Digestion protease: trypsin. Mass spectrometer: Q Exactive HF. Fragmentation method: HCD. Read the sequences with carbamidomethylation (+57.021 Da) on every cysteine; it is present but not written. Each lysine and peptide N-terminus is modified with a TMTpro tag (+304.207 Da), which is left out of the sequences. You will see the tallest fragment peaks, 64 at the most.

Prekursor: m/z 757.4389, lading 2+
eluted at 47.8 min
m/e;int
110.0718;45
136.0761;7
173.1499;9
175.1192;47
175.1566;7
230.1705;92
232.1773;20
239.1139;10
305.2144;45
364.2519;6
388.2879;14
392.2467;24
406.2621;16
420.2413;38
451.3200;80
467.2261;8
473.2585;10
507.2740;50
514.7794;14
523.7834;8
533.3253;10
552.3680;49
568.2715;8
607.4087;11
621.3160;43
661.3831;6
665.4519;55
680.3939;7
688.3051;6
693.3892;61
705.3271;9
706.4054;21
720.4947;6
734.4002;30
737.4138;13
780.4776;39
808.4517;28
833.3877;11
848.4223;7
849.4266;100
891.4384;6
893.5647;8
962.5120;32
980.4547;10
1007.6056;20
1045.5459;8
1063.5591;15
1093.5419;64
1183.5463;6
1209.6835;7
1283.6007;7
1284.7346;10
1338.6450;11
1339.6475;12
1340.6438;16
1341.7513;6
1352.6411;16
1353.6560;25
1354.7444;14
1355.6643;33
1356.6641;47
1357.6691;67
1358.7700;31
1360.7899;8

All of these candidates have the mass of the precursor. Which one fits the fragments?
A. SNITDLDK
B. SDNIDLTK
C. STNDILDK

Selected: B, SDNIDLTK.

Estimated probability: 99%
Identified fragments: 305.21 cleaved tag; 364.25 a1; 392.25 b1; 451.32 y1; 507.27 b2; 552.37 y2; 621.32 b3; 665.45 y3; 706.41 a4; 734.40 b4; 780.48 y4; 849.43 b5; 893.56 y5; 962.51 b6; 1007.61 y6; 1045.55 b7-H2O; 1063.56 b7
Another precursor seems to contribute: DLFGAHTYER/2 at m/z 756.89, with 175.12 y1; 467.23 y3; 533.33 b2; 568.27 y4; 680.39 b3; 705.33 y5; 737.41 b4; 808.45 b5; 833.39 y7; 980.45 y8; 1093.54 y9